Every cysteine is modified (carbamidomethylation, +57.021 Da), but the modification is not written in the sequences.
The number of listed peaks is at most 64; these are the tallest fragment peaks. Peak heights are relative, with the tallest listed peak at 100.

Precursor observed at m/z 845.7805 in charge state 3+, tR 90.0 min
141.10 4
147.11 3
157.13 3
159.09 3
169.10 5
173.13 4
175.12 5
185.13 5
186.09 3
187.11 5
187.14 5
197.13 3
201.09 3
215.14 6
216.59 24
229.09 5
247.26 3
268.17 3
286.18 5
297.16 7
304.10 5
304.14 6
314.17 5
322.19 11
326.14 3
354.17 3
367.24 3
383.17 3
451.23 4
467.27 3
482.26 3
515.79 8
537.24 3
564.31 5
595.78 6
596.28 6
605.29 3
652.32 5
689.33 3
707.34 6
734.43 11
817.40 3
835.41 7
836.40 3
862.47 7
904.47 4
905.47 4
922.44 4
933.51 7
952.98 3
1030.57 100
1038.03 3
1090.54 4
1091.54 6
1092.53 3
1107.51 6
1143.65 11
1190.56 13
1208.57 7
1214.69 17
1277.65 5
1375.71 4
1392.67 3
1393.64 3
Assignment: GGGGPGPGGLQSGQTIALPAQGLIEFR 99%
Precursor error: -1.8 ppm; Bond coverage: 19 of 26; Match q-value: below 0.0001; Source protein: Purine rich element binding protein B (PURB, A0A3Q1MCZ1); Position in protein: 154-180; Species: Bos taurus
Fragment assignments: internal-PA-CO (141.10), internal-IA-CO (157.13), internal-PA (169.10), y(1) (175.12), internal-IA (185.13), internal-GQ (186.09), internal-TI-CO (187.14), internal-TI-H2O (197.13), internal-TI (215.14), b(4) (229.09), internal-TIA-H2O (268.17), internal-TIA (286.18), internal-PAQ (297.16), y(2) (322.19), b(5) (326.14), b(6) (383.17), y(3) (451.23), y(8) 2+ (467.27), y(9) 2+ (515.79), b(8) (537.24), y(4) (564.31), b(10)-H2O (689.33), b(10) (707.34), y(6) (734.43), b(11)-H2O (817.40), b(11) (835.41), y(7) (862.47), b(12) (922.44), y(8) (933.51), y(9) (1030.57), b(14) (1107.51), y(10) (1143.65), b(15)-H2O (1190.56), b(15) (1208.57), y(11) (1214.69), b(17) (1392.67)

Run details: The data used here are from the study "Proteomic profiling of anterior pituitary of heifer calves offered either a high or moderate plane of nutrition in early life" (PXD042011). In terms of species, the sample is from Bos taurus. Protease: trypsin. Spectra were recorded on Q Exactive HF using HCD fragmentation.